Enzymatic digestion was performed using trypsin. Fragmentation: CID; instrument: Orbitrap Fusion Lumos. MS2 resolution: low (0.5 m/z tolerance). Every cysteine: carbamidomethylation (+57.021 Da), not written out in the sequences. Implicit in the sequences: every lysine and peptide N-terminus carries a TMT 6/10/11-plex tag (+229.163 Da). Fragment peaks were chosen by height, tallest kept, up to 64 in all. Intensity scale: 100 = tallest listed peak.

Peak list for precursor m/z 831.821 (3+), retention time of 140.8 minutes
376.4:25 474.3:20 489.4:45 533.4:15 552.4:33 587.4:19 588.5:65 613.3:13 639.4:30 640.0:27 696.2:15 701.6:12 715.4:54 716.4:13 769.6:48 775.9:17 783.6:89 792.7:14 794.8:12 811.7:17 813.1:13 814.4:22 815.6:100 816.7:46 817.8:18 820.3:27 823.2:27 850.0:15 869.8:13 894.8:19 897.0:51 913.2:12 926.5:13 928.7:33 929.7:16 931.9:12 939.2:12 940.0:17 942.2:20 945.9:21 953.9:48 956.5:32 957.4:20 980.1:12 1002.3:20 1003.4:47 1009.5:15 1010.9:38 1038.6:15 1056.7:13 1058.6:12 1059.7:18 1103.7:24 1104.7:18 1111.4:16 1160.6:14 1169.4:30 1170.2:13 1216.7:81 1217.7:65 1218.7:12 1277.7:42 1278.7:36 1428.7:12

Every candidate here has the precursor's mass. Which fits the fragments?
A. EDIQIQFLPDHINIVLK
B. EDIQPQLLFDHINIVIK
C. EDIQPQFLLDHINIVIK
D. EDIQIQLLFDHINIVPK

A
Matched b and y ions by option: 24 for A, 17 for B, 17 for C and 9 for D.

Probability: 99%
Peak identities: [(376.4, "y1"), (474.3, "b2"), (489.4, "y2"), (533.4, "y7²⁺"), (552.4, "b7²⁺"), (587.4, "b3"), (588.5, "y3"), (639.4, "y9²⁺"), (696.2, "y10²⁺"), (701.6, "y4"), (715.4, "b4"), (716.4, "b4 M+1"), (769.6, "y11²⁺"), (783.6, "b11²⁺"), (815.6, "y5"), (816.7, "y5 M+1"), (897.0, "b13²⁺"), (928.7, "y6"), (929.7, "y6 M+1"), (953.9, "b14²⁺ or y14²⁺"), (956.5, "b6"), (957.4, "b6 M+1"), (1003.4, "b15²⁺"), (1010.9, "y15²⁺"), (1103.7, "b7"), (1104.7, "b7 M+1"), (1216.7, "b8"), (1217.7, "b8 M+1"), (1277.7, "y9"), (1278.7, "y9 M+1"), (1428.7, "b10")]